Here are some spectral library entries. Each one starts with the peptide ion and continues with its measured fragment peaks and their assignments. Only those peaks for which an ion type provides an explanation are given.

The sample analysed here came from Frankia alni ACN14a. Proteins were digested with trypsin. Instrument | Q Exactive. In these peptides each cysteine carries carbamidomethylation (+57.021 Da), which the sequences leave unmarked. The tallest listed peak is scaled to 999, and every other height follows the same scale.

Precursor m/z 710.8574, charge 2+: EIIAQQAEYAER
101.071 116 imm. Q
136.076 81 imm. Y
157.134 205 internal-IA-28
175.119 245 y1
183.077 54 internal-AE-18
185.129 160 internal-IA
200.103 156 internal-AQ
201.087 59 internal-AE
215.139 999 a2
225.124 138 b2-18
243.134 896 b2
304.161 79 y2
313.187 103 internal-IAQ
328.162 68 internal-AQQ
338.208 317 b3-18
356.218 224 b3
375.198 158 y3
409.245 79 b4-18
427.257 82 b4
488.728 166 y8-18^2
538.262 302 y4
667.306 234 y5
738.343 589 y6
848.392 86 y7-18
849.379 166 y7-17
866.402 645 y7
976.449 78 y8-18
977.436 220 y8-17
994.459 542 y8
1048.475 61 y9-17
1065.496 984 y9
1178.583 365 y10
Reliability: 99%